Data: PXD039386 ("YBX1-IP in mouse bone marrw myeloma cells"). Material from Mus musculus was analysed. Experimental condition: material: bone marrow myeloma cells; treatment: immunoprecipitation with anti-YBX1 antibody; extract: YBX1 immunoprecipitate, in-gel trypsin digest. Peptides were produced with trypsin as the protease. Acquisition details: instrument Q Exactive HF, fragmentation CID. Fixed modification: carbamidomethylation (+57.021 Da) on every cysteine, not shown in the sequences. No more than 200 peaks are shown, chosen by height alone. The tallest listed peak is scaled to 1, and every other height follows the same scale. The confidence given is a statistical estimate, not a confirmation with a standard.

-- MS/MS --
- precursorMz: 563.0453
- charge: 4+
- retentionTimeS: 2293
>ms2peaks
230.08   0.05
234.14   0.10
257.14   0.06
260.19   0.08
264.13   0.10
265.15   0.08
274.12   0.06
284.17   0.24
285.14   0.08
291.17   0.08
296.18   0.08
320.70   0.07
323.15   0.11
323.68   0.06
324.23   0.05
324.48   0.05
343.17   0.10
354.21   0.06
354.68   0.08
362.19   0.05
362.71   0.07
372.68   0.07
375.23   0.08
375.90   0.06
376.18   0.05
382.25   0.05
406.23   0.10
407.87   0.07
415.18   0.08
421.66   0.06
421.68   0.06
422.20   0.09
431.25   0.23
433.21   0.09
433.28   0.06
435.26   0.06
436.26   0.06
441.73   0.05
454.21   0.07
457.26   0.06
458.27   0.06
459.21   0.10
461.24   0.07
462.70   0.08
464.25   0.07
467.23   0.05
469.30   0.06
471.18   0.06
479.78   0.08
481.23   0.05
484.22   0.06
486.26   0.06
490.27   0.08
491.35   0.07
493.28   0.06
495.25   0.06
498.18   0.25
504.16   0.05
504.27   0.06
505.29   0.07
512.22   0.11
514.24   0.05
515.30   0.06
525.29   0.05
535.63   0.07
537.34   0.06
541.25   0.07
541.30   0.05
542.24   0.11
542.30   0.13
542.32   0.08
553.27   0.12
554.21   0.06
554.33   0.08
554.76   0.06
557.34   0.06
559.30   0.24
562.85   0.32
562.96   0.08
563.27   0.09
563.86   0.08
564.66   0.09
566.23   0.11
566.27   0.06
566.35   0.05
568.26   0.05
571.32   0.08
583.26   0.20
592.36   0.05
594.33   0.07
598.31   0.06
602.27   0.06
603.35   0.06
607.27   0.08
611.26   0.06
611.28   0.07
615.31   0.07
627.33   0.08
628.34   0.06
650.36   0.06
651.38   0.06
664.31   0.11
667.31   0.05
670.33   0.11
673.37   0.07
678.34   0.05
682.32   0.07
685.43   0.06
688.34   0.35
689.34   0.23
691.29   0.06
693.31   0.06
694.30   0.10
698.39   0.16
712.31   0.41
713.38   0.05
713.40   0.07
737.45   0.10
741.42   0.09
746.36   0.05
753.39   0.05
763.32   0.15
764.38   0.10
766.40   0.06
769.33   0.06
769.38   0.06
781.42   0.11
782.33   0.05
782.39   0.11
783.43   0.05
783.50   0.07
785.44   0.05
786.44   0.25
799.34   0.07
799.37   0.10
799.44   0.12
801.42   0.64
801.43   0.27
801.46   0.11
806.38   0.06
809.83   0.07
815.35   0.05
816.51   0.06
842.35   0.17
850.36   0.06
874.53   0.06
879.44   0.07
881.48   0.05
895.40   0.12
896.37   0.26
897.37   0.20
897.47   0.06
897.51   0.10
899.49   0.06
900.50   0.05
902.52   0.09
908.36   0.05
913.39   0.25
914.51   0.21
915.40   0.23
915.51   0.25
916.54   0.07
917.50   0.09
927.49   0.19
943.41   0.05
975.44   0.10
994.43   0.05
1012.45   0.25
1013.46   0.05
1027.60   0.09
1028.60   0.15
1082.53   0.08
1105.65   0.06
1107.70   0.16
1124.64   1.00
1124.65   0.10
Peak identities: 284.17: y2 | 431.25: y3 | 559.30: y4 | 688.34: y5 | 801.42: y6 | 914.51: y7 | 1027.60: y8 | 1124.65: y9 | 673.37: y17³⁺ | 498.18: b4 | 611.26: b5 | 712.31: b6 | 799.34: b7 | 913.39: b8 | 1012.45: b9 | 781.42: b14²⁺ | 670.33: y5-H2O | 783.43: y6-H2O | 897.47: y7-NH3 | 505.29: y8-H2O²⁺ | 694.30: b6-H2O | 896.37: b8-NH3 | 994.43: b9-H2O | 554.76: b10-NH3²⁺ | 583.26: a5 | 324.23: int(LPL) | 469.30: int(LLLE) | 542.24: int(EQFH) | 566.35: int(PLLLE) | 689.34: y5 iso1 | 897.37: b8-NH3 iso1 | 1013.46: b9 iso1
Candidate peptides:
1. ACEHLTSNVLPLLLEQFHK: 0.99
Modified residues: only the fixed ones; Molecular formula: C101H161N27O29S; Mass error: -6.8 ppm; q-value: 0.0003; Protein: MMS19 nucleotide excision repair protein homolog (Mms19, Q9D071)